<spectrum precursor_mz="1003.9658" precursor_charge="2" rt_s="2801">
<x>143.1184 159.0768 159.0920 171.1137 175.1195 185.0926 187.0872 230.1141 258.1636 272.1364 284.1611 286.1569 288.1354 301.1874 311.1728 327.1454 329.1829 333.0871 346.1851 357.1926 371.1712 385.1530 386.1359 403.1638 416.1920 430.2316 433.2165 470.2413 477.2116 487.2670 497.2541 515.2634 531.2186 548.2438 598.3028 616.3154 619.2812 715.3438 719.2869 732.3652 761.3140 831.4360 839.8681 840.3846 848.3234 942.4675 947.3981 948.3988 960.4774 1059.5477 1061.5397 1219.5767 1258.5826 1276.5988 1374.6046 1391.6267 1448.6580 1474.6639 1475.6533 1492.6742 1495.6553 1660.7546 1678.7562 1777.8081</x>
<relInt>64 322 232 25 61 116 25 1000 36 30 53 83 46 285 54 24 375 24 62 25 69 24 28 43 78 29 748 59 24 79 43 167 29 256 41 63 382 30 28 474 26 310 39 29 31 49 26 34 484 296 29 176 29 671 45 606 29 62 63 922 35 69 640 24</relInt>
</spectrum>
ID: SAAVWTDGC(cam)VEVLADSGNR
P(correct): 99%
Mods: carbamidomethylation on C9; Molecular formula: C83H131N25O31S; Calculated monoisotopic mass: 2005.9164 Da; Precursor mass error: +0.3 ppm; Intensity explained: 93%; Bonds covered: 16 of 18; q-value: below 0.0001; Species: Gibberella zeae; Precursor neutral mass: 2005.917 Da; Order not fixed by the main ion series: S1-A2, G17-N18
Peak annotations:
y1	175.12
y3	346.19
y4	433.22
y5	548.24
y6	619.28
y7	732.37
y8	831.44
y9	960.48
y10	1059.55
y11	1219.58
y12	1276.60
y13	1391.63
y14	1492.67
y15	1678.76
y16	1777.81
b2	159.08
b3	230.11
b4	329.18
b5	515.26
b6	616.32
b9	948.40
y2-NH3	272.14
y4-NH3	416.19
y5-NH3	531.22
y7-NH3	715.34
y9-H2O	942.47
y12-H2O	1258.58
y13-NH3	1374.60
y14-H2O	1474.66
y14-NH3	1475.65
y15-H2O	1660.75
b4-H2O	311.17
b5-H2O	497.25
b6-H2O	598.30
a4	301.19
a5	487.27
internal AV-CO	143.12
internal AV	171.11
internal VW	286.16
internal WT	288.14
internal DGC(cam)	333.09
internal AVW	357.19
internal WTD-H2O	385.15
internal WTD	403.16
immonium W	159.09

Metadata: This sample is of Fusarium graminearum origin. Experimental condition: extract: stress granule-enriched fraction. The peptides result from digestion with trypsin. Data acquired on Q Exactive.